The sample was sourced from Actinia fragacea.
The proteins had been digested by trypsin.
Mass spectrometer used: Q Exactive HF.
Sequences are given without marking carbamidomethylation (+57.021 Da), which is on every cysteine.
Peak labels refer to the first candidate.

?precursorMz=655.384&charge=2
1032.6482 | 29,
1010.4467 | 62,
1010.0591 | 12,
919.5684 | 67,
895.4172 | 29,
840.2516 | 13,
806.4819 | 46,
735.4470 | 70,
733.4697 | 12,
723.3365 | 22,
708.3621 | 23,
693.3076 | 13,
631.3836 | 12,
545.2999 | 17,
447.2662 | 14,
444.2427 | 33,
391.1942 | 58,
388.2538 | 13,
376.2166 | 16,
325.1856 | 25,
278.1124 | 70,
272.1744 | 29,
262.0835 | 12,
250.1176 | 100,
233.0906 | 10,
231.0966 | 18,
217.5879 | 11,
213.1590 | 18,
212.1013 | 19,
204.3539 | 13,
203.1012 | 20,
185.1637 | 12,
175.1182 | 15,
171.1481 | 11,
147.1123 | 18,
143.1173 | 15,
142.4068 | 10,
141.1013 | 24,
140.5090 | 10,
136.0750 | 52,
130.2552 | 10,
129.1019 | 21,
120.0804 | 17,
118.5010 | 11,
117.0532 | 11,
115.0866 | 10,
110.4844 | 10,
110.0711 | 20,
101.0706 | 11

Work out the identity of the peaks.
y1+ = 147.1123 | y4+ = 388.2538 | y7+ = 735.4470 | y8+ = 806.4819 | y9+ = 919.5684 | y10+ = 1032.6482 | b2+ = 278.1124 | b3+ = 391.1942 | y1-H2O+ = 129.1019 | a2+ = 250.1176 | int. PLHV = 447.2662 | imm H = 110.0711 | imm Y = 136.0750

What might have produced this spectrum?
1. NYIIAPLHVAAK	0.99